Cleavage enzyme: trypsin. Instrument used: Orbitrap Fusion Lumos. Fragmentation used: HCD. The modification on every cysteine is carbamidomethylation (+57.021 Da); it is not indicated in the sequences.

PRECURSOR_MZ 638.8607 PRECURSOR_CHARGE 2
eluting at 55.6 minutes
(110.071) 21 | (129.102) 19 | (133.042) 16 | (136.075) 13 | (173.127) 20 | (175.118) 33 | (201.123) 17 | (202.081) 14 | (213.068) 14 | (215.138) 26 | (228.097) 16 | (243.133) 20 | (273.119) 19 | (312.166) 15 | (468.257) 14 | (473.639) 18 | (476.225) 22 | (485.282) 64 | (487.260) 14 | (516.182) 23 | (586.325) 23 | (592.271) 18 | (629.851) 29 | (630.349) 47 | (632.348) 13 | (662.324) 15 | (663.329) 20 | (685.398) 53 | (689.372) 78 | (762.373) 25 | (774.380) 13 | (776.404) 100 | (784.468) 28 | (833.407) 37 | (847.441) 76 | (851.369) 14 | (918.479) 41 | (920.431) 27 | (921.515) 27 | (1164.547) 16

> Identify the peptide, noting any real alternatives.
QAGVHVVVGTPGR [99%]

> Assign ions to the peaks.
immonium H: 110.071
y1: 175.118
y3-NH3: 312.166
b5-NH3: 476.225
y5: 487.260
y6: 586.325
precursor-H2O(2+): 629.851
precursor-NH3(2+): 630.349
y7: 685.398
y8: 784.468
y9: 921.515

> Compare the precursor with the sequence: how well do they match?
+1.6 ppm, based on a calculated m/z of 638.8597.

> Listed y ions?
y1, y5, y6, y7, y8 and y9.

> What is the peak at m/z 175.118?
At m/z 175.118: y1, corresponding to the last residue (R), charge 1+.